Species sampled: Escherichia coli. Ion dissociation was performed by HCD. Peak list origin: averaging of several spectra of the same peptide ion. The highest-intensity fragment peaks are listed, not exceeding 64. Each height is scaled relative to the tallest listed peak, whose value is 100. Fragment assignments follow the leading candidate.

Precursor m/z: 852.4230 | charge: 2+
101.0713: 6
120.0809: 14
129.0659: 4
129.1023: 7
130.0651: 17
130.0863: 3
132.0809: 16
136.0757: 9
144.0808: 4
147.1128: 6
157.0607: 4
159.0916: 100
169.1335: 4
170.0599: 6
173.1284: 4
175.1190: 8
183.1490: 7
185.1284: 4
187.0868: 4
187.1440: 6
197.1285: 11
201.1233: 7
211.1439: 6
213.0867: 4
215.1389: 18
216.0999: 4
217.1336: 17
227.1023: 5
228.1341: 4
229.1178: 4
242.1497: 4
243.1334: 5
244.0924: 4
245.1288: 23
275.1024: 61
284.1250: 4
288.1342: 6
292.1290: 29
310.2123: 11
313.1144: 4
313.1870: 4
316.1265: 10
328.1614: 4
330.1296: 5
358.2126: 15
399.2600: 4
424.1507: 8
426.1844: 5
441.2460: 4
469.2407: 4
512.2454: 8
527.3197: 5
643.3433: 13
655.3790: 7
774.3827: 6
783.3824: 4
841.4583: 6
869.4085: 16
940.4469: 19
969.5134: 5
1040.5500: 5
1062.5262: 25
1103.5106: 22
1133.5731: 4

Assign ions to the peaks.
292.1290: y2 +WS | 215.1389: b2 +IT | 399.2600: b4 +LA | 527.3197: b5 +Q | 655.3790: b6 +Q | 841.4583: b7 +W | 969.5134: b8 +Q | 1040.5500: b9 +A | 197.1285: b2-H2O | 310.2123: b3-H2O | 187.1440: a2 | 244.0924: int. AGD | 313.1870: int. LAQ | 328.1614: int. AQQ | 441.2460: int. LAQQ | 101.0713: imm. Q | 159.0916: imm. W

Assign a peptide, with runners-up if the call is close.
{"ITLAQQWQAGDSIWS": "almost certain, 99%"}

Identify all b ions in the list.
b2, b4, b5, b6, b7, b8 and b9.

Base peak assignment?
m/z 159.0916 = imm. W; the immonium ion of tryptophan.

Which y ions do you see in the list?
y2.